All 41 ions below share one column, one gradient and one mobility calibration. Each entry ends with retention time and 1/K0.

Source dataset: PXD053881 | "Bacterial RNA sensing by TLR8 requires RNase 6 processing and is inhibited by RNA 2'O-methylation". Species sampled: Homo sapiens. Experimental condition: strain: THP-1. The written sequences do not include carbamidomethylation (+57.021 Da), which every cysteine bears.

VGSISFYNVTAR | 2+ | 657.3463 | 55.9 min | 0.945
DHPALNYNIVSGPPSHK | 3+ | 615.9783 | 37.9 min | 0.863
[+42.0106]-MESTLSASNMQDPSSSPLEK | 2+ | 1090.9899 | 69.1 min | 1.278
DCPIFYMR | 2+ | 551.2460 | 58.3 min | 0.855
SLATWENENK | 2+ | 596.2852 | 24.9 min | 0.909
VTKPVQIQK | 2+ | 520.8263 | 7.4 min | 0.861
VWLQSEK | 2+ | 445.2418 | 19.9 min | 0.802
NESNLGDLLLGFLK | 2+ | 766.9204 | 94.0 min | 1.019
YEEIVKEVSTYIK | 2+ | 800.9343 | 66.7 min | 1.102
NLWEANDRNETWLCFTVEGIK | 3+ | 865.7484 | 84.8 min | 0.943
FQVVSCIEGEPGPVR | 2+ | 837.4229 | 59.1 min | 1.043
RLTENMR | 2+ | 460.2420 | 6.3 min | 0.796
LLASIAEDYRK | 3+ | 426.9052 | 34.8 min | 0.762
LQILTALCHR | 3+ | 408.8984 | 52.8 min | 0.740
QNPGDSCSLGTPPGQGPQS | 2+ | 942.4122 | 31.8 min | 1.104
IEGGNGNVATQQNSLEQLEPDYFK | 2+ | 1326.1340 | 72.2 min | 1.310
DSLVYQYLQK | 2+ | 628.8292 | 60.5 min | 0.939
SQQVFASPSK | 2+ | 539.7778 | 13.9 min | 0.848
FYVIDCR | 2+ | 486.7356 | 39.7 min | 0.831
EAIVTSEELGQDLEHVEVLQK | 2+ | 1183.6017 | 77.1 min | 1.391
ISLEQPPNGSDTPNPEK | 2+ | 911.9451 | 37.5 min | 1.078
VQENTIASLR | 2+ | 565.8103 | 27.1 min | 0.897
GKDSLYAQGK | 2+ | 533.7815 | 6.5 min | 0.853
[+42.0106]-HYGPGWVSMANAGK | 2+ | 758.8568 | 54.3 min | 1.020
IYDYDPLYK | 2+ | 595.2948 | 50.8 min | 0.943
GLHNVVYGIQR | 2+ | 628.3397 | 26.8 min | 0.944
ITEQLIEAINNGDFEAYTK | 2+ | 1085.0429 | 81.4 min | 1.207
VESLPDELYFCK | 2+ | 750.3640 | 68.2 min | 1.009
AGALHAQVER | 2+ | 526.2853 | 7.2 min | 0.860
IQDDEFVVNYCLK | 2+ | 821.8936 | 66.4 min | 1.047
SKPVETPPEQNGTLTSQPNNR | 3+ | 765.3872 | 18.4 min | 0.872
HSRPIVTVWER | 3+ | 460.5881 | 24.9 min | 0.765
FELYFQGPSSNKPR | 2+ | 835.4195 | 50.6 min | 1.078
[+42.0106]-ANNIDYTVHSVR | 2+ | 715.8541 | 28.2 min | 1.009
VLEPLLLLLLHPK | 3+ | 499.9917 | 91.4 min | 0.828
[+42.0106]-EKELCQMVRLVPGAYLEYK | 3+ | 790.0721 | 93.3 min | 0.918
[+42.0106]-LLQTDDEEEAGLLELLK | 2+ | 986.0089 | 93.0 min | 1.159
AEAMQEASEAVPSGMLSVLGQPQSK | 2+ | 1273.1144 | 79.7 min | 1.292
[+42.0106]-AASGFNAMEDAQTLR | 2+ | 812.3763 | 57.6 min | 1.048
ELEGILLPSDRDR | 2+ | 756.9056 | 52.1 min | 1.044
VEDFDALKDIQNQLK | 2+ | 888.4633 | 72.0 min | 1.166